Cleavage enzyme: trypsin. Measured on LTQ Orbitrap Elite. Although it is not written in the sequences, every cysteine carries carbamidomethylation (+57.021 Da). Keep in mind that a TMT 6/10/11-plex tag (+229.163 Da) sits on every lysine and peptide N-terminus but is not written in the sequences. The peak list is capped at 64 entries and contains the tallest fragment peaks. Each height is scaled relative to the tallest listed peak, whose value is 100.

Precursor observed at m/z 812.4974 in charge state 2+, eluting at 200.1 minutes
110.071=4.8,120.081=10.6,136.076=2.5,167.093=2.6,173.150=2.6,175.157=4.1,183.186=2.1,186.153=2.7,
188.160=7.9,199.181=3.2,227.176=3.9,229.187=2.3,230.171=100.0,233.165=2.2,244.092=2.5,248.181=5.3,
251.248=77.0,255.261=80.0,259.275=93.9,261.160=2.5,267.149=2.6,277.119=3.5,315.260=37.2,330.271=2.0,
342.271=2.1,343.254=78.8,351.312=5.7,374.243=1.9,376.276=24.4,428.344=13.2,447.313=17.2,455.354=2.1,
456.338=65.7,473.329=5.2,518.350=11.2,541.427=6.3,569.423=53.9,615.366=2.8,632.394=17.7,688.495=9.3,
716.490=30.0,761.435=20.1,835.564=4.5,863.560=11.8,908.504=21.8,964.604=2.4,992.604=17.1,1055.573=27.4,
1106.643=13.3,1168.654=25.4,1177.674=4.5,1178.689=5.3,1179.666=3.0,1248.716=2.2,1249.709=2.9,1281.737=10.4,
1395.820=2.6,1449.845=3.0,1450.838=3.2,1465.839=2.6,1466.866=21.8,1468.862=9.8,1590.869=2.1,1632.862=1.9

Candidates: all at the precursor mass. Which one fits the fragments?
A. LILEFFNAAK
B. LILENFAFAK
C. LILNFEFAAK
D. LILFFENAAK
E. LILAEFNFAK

The answer is LILFFENAAK, option D. Matched b and y fragment ions: 14 for A, 10 for B, 12 for C, 18 for D and 10 for E.

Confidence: almost certain
Marked peaks:
- imm. F, 120.081
- int IL-CO, 199.181
- int IL, 227.176
- intact tag, 230.171
- int LF-CO, 233.165
- int EN, 244.092
- int LF, 261.160
- int FE, 277.119
- a1, 315.260
- b1, 343.254
- int ILF, 374.243
- y1, 376.276
- a2, 428.344
- y2, 447.313
- b2, 456.338
- y3, 518.350
- a3, 541.427
- b3, 569.423
- y4-NH3, 615.366
- y4, 632.394
- a4, 688.495
- b4, 716.490
- y5, 761.435
- a5, 835.564
- b5, 863.560
- y6, 908.504
- a6, 964.604
- b6, 992.604
- y7, 1055.573
- b7, 1106.643
- y8, 1168.654
- b8, 1177.674
- b9, 1248.716
- b9 isotope, 1249.709
- y9, 1281.737